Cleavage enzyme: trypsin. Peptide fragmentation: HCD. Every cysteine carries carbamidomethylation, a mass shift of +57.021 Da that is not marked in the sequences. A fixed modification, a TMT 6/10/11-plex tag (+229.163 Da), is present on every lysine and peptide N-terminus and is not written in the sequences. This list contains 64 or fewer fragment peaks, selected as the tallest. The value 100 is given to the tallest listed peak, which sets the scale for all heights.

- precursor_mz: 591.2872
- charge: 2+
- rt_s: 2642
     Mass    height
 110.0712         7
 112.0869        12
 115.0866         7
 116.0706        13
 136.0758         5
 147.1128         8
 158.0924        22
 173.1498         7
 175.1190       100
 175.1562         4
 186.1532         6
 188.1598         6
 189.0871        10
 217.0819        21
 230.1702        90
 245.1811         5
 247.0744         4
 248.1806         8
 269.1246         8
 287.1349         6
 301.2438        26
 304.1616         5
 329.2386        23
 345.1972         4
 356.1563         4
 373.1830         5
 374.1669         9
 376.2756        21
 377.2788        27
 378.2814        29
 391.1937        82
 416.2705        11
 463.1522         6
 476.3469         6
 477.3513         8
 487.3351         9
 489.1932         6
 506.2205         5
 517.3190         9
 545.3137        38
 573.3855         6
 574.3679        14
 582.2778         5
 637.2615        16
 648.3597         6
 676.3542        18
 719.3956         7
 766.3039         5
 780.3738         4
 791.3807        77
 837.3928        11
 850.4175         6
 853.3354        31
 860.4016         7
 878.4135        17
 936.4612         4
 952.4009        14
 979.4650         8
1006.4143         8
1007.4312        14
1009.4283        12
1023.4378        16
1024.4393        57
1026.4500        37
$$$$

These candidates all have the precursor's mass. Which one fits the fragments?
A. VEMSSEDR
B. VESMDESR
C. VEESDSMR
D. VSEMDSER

The answer is D, VSEMDSER. Match counts for b and y ions: 5 for A, 9 for B, 3 for C and 13 for D.

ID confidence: confident, 99%
Assignments: imm R-NH3 at 112.09 | y1-NH3 at 158.09 | y1 at 175.12 | internal-SE-CO at 189.09 | internal-SE at 217.08 | tag ion at 230.17 | internal-MD at 247.07 | y2-NH3 at 287.13 | a1 at 301.24 | y2 at 304.16 | b1 at 329.24 | y3-H2O at 373.18 | y3-NH3 at 374.17 | y3 at 391.19 | b2 at 416.27 | internal-SEMD at 463.15 | y4-NH3 at 489.19 | y4 at 506.22 | a3 at 517.32 | b3 at 545.31 | parent-H2O++ at 582.28 | y5 at 637.26 | a4 at 648.36 | b4 at 676.35 | y6 at 766.30 | b5 at 791.38 | a6 at 850.42 | y7 at 853.34 | b6-H2O at 860.40 | b6 at 878.41